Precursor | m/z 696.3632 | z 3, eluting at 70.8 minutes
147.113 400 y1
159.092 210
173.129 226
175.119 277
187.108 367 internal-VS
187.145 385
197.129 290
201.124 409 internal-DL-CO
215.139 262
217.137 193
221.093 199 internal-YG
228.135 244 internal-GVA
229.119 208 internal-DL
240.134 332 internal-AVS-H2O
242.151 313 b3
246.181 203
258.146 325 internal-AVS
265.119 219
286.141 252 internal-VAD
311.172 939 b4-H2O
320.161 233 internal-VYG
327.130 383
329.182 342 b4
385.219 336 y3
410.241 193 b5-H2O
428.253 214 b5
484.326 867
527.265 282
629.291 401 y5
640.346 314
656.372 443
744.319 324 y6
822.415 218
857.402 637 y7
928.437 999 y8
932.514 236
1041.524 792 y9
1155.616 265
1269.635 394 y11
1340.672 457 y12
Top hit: AAVSVYGVADLLALDEDTHK, very high, 99%
Modified residues: none
Molecular formula: C92H147N23O32
Precursor mass error: +4.6 ppm
Matched intensity: 64%
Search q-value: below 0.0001
Order not shown by the fragments: A1-V3, Y6-V8, D10-L11, E16-D17, T18-H19

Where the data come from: For digestion, trypsin was used. Frag. method: HCD.